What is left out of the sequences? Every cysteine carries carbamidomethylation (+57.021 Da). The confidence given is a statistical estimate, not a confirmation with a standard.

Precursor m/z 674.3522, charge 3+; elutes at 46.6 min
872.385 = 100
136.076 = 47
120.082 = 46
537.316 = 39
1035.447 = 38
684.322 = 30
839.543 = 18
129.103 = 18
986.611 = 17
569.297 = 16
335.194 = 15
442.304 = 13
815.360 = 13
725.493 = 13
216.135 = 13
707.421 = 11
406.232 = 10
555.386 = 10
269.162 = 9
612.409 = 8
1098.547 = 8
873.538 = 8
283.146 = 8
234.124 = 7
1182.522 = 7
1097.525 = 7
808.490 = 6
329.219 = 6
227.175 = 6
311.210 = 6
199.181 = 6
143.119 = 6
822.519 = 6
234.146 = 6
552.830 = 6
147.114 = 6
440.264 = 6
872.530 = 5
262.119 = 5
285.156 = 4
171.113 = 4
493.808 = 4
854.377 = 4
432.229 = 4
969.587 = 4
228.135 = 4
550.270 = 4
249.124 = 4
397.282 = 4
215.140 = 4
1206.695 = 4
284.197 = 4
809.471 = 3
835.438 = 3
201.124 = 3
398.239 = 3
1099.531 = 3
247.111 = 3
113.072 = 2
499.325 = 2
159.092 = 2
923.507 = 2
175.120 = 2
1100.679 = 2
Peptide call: SKILLGLNFYGMDYATSK
ID confidence: secure
Runners-up: n/a
Mods: none; Chemical formula: C93H145N21O27S; Protein match: Chitinase domain-containing protein 1 (CHID1, Q9BWS9); Residues: 293-310; Precursor neutral mass: 2020.035 Da; Stretches of unproven order: S1-K2
Annotated peaks: Imm-F at 120.08, y1-H2O at 129.10, Imm-Y at 136.08, internal-LG-CO at 143.12, y1 at 147.11, y3-H2O^2 at 159.09, internal-LG at 171.11, internal-IL-CO at 199.18, b2 at 216.14, internal-IL at 227.18, internal-LN at 228.14, internal-NF-CO at 234.12, y2 at 234.15, internal-NF at 262.12, internal-LLG at 284.20, internal-GLN at 285.16, b3-H2O at 311.21, b3 at 329.22, y3 at 335.19, internal-ILLG at 397.28, internal-LGLN at 398.24, y4 at 406.23, internal-GLNF at 432.23, b4 at 442.30, b9^2 at 493.81, b5 at 555.39, y5 at 569.30, b6 at 612.41, y6 at 684.32, b7 at 725.49, y7 at 815.36, b8-NH3 at 822.52, b8 at 839.54, y8-H2O at 854.38, y8 at 872.39, b9-NH3 at 969.59, b9 at 986.61, y9 at 1035.45, y10 at 1182.52, b11 at 1206.70

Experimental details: The material is from Homo sapiens. Digestion: trypsin. These are HCD spectra.